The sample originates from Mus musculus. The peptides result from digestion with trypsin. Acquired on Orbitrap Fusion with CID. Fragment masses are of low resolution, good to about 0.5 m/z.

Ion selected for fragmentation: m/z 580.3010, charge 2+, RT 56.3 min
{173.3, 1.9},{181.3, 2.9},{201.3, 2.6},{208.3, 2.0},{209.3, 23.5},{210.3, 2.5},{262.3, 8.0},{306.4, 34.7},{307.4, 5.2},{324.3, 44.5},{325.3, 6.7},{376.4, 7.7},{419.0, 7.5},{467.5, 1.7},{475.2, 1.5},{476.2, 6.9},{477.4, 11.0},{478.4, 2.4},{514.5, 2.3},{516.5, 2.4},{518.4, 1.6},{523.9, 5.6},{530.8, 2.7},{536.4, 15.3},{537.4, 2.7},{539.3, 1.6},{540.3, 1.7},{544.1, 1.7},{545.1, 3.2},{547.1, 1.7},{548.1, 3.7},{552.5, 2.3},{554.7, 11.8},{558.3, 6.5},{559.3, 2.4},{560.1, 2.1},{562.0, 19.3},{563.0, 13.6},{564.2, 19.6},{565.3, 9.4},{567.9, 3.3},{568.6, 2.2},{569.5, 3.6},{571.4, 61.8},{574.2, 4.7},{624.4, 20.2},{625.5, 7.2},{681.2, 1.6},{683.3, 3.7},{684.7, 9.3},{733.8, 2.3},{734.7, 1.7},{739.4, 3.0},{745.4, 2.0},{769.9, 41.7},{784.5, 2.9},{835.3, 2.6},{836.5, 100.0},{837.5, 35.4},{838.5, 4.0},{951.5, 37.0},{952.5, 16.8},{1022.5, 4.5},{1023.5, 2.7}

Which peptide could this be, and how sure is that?
HADPDFTK[TMT6plex] - 99%

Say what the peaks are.
y(1) 376.4; y(2) 477.4; y(3) 624.4; y(4) 739.4; y(5) 836.5; y(5)^2+ 419.0; y(6) 951.5; y(7) 1022.5; b(2) 209.3; b(3) 324.3; b(5) 536.4; b(6) 683.3; b(7) 784.5; a(2) 181.3; precursor-18^2+ 571.4; y(2) iso1 478.4; b(5) iso1 537.4; y(3) iso1 625.5; y(5) iso1 837.5; y(6) iso1 952.5; y(7) iso1 1023.5